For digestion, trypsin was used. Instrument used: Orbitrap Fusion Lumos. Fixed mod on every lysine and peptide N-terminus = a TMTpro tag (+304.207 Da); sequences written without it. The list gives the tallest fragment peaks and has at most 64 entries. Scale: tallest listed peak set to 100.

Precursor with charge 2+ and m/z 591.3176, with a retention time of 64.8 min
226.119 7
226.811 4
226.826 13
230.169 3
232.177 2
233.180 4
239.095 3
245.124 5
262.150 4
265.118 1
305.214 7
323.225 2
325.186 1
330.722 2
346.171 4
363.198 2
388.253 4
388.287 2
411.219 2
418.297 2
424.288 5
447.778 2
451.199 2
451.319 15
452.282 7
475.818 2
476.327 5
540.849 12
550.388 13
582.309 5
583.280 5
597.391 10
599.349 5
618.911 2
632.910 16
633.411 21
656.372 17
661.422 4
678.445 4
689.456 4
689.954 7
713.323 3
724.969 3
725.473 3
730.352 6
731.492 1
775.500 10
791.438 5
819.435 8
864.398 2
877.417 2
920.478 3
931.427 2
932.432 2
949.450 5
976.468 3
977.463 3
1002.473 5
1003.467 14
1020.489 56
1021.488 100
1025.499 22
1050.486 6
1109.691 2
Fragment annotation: y2-NH3 at 245.12, y2 at 262.15, tag ion at 305.21, y3-NH3 at 346.17, y3 at 363.20, a1 at 424.29, b1 at 452.28, precursor-H2O(2+) at 582.31, y5 at 583.28, b2 at 599.35, b3 at 656.37, y6-NH3 at 713.32, y6 at 730.35, a4 at 791.44, b4 at 819.44, b5 at 920.48
Peptide: FFGYTSR
Confidence in the match: secure, 98%
Lower-ranked matches: none
Modifications: only the fixed ones; Formula: C50[13C]7H81N11[15N]2O14; Precursor mass error: +0.4 ppm; Matched intensity: 18%; Cleavages seen: 5 of 6